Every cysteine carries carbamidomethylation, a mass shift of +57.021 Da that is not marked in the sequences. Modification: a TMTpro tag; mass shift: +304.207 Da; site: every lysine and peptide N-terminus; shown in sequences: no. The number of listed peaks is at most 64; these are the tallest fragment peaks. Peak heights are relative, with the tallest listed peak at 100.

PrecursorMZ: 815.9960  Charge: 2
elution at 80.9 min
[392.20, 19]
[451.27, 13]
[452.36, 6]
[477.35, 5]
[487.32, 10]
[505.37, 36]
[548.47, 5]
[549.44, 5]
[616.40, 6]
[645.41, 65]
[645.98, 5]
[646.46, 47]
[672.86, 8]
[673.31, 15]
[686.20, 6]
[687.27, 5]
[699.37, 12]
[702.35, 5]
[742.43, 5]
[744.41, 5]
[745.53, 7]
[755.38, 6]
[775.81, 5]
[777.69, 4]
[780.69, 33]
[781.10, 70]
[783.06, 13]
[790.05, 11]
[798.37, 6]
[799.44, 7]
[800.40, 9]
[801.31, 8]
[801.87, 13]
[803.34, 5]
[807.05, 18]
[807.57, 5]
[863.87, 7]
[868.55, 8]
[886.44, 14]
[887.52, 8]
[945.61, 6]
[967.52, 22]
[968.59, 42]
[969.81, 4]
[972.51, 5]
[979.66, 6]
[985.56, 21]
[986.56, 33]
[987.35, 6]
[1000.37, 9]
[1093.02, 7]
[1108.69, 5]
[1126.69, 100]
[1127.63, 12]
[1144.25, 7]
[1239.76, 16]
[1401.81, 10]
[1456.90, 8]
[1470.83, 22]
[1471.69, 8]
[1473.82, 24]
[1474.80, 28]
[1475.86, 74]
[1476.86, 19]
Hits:
  SLPGSGLGLSIVAR [probable, 90%]
Precursor mass error: +2.2 ppm; Protein: histidine kinase (KY5_3798, A0A291QBD2); Protein positions: 429-442; Order not fixed by the main ion series: P3-G4, S5-G6, L7-A13
What each peak is: b1 (392.20), a2 (477.35), b2-18 (487.32), b2 (505.37), b6 (803.34), precursor-18(2+) (807.05), y9-17 (868.55), a8 (945.61), y10 (972.51), y12-18 (1108.69), y12 (1126.69), y12+i (1127.63), y13 (1239.76), b13 (1456.90)

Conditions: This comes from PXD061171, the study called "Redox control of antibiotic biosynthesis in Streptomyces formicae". In terms of species, the sample is from Streptomyces formicae. Sample details: material: whole-cell biomass; medium: SFM agar; time: 5 days growth. Digested with trypsin. Measured on Orbitrap Eclipse (CID). Low-resolution MS/MS; allow 0.5 m/z on fragment masses.